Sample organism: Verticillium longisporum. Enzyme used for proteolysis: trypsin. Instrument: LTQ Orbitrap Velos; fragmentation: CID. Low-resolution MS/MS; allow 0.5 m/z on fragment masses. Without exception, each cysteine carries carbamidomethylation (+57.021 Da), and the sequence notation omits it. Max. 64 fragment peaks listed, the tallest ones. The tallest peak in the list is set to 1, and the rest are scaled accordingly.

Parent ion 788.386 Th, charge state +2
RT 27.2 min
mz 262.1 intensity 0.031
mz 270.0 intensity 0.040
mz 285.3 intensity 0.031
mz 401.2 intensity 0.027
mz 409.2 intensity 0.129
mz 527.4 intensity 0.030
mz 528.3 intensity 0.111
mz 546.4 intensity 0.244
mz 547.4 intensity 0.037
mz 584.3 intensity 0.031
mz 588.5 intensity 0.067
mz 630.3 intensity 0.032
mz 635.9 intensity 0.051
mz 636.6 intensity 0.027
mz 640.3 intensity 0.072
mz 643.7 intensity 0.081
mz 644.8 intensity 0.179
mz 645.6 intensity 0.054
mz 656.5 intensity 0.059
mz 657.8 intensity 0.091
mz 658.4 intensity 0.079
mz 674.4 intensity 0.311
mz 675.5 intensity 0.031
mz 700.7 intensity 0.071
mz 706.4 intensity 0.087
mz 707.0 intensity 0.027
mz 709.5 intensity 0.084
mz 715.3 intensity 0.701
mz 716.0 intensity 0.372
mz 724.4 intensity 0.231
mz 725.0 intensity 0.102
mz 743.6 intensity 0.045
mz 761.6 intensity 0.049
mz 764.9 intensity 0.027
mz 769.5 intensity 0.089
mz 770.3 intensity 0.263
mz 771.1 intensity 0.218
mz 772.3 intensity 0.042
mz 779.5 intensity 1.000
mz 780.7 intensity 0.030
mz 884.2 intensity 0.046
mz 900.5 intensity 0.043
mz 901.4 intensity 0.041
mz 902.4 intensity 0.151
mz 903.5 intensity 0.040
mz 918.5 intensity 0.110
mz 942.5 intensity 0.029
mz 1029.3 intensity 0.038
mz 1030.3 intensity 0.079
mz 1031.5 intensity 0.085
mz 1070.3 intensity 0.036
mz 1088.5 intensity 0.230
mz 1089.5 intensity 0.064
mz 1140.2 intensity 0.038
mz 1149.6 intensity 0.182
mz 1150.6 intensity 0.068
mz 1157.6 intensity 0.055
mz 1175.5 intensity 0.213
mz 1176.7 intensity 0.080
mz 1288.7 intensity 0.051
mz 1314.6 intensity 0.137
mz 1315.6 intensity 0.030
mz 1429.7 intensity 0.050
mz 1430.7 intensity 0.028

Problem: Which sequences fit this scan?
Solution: ASELSGLEDKHFDK (confident, 99%)

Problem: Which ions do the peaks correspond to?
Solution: y2 (262.1) | b4 (401.2) | y3 (409.2) | b6-H2O (527.4) | y4-H2O (528.3) | y4 (546.4) | y4 M+1 (547.4) | y10 2+ (588.5) | b7-H2O (640.3) | y11 2+ (644.8) | b12 2+ (657.8) | b7 (658.4) | y5 (674.4) | y5 M+1 (675.5) | b13-H2O 2+ (706.4) | y12 2+ (709.5) | b13 2+ (715.3) | b8-H2O (769.5) | b8-NH3 (770.3) | precursor-H2O 2+ (779.5) | y7-H2O (900.5) | b9 (902.4) | b9 M+1 (903.5) | y7 (918.5) | y8 (1031.5) | y9 (1088.5) | y9 M+1 (1089.5) | b11-H2O (1149.6) | y10-H2O (1157.6) | y10 (1175.5) | y11 (1288.7) | b12 (1314.6) | b12 M+1 (1315.6) | b13 (1429.7) | b13 M+1 (1430.7)

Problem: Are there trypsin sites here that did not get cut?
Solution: missed=1; after K10.

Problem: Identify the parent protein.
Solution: Transcription initiation factor TFIID subunit 4 (BN1708_009117, A0A0G4KDK8), residues 826 to 839; number of other genes with the same peptide: 2.

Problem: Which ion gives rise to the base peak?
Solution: Peak m/z 779.5 -> precursor-H2O 2+: the whole peptide after loss of water.